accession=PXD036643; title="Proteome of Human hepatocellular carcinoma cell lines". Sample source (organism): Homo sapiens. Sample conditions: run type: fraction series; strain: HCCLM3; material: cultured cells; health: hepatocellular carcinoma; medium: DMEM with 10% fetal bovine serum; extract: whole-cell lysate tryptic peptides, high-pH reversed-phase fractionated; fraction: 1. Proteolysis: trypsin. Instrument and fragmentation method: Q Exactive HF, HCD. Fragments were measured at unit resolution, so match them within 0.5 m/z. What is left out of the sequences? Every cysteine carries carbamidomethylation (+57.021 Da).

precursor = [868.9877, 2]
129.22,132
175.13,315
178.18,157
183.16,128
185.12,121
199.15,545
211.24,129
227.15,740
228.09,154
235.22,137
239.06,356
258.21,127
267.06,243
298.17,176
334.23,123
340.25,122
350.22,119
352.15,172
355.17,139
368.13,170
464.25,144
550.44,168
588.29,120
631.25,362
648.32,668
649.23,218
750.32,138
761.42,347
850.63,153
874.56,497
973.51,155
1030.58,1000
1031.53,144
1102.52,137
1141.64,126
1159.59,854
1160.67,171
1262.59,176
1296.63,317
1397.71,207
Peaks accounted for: 175.13: y1, 199.15: a2, 227.15: b2, 340.25: b3, 550.44: a5, 631.25: y6-NH3, 648.32: y6, 649.23: y6+i, 761.42: y7, 874.56: y8, 973.51: y9, 1030.58: y10, 1031.53: y10+i, 1141.64: y11-H2O, 1159.59: y11, 1160.67: y11+i, 1296.63: y12, 1397.71: y13
Putative IDs:
- LLLTHEGVLLPGSTMR (prob. 99%)
PTMs: none
Elemental formula: C77H133N21O22S
Theoretical neutral mass: 1735.9655 Da
Intensity explained: 67%
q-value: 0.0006
Species: Homo sapiens
Neutral mass: 1735.961 Da
Order not shown by the fragments: P11-M15